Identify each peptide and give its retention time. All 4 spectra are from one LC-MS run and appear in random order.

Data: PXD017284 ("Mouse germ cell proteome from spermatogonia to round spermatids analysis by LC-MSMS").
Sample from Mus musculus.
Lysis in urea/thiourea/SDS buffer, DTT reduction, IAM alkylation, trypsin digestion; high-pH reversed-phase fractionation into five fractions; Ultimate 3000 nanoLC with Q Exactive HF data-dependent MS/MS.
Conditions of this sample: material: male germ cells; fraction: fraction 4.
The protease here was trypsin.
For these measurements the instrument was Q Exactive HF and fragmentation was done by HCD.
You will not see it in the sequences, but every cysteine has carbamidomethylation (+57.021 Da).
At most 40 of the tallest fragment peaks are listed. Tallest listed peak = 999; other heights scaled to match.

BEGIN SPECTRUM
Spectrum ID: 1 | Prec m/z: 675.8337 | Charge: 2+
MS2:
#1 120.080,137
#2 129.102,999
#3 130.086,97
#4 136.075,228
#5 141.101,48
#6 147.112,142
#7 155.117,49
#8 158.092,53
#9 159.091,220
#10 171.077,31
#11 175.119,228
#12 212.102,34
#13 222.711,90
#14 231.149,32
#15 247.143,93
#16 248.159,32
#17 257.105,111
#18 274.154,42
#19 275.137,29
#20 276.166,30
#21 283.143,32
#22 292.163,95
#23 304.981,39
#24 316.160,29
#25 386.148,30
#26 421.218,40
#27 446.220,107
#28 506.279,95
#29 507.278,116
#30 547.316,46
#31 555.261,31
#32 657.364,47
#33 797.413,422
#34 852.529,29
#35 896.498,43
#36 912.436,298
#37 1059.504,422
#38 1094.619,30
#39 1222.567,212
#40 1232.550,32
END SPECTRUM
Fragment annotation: {"120.080": "imm(F)", "136.075": "imm(Y)", "158.092": "y1-NH3", "175.119": "y1", "274.154": "b2-H2O", "275.137": "b2-NH3", "292.163": "b2", "316.160": "y3-NH3", "421.218": "b3-H2O", "547.316": "y5", "797.413": "y7", "912.436": "y8", "1059.504": "y9", "1222.567": "y10"}
Candidate sequences:
  KYFN[Deamidated]SYTLTGR [98%]
Retention time: 46.7 min

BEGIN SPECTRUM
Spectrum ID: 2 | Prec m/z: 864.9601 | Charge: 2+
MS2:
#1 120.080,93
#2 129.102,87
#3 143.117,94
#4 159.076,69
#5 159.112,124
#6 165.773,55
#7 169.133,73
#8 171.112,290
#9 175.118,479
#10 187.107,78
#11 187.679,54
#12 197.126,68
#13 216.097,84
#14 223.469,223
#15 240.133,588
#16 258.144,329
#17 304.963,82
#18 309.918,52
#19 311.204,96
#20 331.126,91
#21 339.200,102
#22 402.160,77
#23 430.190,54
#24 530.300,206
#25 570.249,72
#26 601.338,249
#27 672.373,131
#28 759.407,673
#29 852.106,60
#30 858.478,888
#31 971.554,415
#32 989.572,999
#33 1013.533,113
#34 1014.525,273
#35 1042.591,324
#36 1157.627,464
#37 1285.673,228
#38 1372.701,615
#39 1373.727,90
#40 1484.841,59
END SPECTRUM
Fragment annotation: {"143.117": "a2", "159.076": "internal AS", "159.112": "internal SV-CO", "171.112": "b2", "175.118": "y1", "187.107": "internal SV", "216.097": "internal SQ", "240.133": "b3-H2O", "258.144": "b3", "339.200": "b4-H2O", "402.160": "internal SQN[Deamidated]A", "430.190": "internal VSQN[Deamidated]", "530.300": "y5", "601.338": "y6", "672.373": "y7", "759.407": "y8", "858.478": "y9", "971.554": "y10", "1042.591": "y11", "1157.627": "y12", "1285.673": "y13", "1372.701": "y14"}
Candidate sequences:
  VASVSQN[Deamidated]AIVSAAGNIAR [99%]
Retention time: 61.9 min

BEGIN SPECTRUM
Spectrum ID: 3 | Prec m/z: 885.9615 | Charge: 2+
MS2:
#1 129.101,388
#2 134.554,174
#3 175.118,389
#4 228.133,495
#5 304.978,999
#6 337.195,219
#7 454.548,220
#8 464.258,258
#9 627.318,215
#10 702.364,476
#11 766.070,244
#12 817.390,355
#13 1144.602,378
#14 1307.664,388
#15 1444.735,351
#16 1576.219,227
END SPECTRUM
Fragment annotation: {"175.118": "y1", "228.133": "b3", "464.258": "b5", "627.318": "b6", "702.364": "y5", "817.390": "y6", "1144.602": "y9", "1307.664": "y10", "1444.735": "y11"}
Candidate sequences:
  GAVVHYTILN[Deamidated]NHIYR [95%]
Retention time: 51.0 min

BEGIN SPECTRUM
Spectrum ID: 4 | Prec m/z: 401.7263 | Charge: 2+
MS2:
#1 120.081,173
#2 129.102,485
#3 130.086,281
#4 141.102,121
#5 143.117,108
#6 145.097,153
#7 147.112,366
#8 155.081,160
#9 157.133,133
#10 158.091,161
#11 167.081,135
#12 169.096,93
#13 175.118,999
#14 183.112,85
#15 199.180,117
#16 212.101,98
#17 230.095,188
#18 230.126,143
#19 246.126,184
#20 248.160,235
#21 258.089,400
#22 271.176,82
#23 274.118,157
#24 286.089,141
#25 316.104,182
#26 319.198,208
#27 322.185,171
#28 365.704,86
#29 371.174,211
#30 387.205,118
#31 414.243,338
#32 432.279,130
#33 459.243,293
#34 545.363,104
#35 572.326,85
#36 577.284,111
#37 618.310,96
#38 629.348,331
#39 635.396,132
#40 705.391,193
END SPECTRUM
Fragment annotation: {"129.102": "y1-H2O", "130.086": "y1-NH3", "147.112": "y1", "230.095": "a2", "248.160": "y2", "258.089": "b2", "319.198": "y3", "371.174": "b3", "387.205": "internal CII", "432.279": "y4", "545.363": "y5", "705.391": "y6"}
Candidate sequences:
  PCIIATK [99%]
Retention time: 24.9 min